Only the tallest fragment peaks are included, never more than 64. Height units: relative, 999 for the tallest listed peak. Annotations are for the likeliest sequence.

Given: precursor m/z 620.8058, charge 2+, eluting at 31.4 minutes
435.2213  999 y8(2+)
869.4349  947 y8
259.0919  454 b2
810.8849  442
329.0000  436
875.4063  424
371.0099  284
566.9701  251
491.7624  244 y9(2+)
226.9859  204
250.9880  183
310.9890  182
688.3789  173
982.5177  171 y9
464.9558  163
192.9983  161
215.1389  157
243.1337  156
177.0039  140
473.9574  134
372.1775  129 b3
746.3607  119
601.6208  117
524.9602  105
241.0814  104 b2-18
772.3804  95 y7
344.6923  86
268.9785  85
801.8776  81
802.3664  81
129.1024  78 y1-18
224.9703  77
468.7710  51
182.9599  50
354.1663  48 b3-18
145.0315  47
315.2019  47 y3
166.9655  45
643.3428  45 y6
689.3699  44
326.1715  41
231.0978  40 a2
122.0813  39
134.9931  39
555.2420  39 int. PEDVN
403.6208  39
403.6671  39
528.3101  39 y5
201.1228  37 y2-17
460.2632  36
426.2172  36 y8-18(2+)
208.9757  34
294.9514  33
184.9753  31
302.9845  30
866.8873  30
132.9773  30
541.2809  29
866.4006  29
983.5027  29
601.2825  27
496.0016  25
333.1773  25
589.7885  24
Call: Q[Deamidated]ELPEDVNPAK
How sure: near certain
Close rivals: none found
Mass error: -1.0 ppm
Explained intensity: 41%
Bonds covered: 6 of 10
Protein: Advillin (AVIL, O75366)
Taxon: Homo sapiens
Neutral mass: 1239.597 Da

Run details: Organism: Homo sapiens. For these spectra the fragmentation method was HCD.